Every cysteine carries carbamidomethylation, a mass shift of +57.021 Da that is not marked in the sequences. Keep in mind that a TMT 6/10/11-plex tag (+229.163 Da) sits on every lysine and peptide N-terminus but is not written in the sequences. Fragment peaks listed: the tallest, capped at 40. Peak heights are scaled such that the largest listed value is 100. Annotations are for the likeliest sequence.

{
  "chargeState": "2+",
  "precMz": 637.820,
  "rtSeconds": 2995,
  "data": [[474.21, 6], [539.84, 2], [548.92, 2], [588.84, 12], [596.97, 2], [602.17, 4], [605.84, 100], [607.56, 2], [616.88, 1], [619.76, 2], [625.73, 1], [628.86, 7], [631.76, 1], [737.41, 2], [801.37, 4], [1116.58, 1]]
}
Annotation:
y7: 801.37
b2 +ED: 474.21
precursor-H2O++: 628.86
Proposed sequence: EDGHM(+15.99)ITAR
Confidence: 0.90
Elemental formula: C49[13C]4H88N15[15N]O18S | Calculated mass: 1273.6288 Da | Protein: Mitochondrial amidoxime reducing component 2 (Mtarc2, O88994) | Organism: Rattus norvegicus | Measured neutral mass: 1273.625 Da

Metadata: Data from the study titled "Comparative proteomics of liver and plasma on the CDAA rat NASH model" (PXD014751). Sample organism: Rattus norvegicus. Sample details: strain: Han Wistar (RjHan:WI); time: 12 weeks on diet; diet: CDAA and CSAA animals mixed in one TMT plex. enzyme=trypsin. Precursors were fragmented using CID; instrument: Orbitrap Fusion Lumos. Fragment m/z values are accurate only to about 0.5.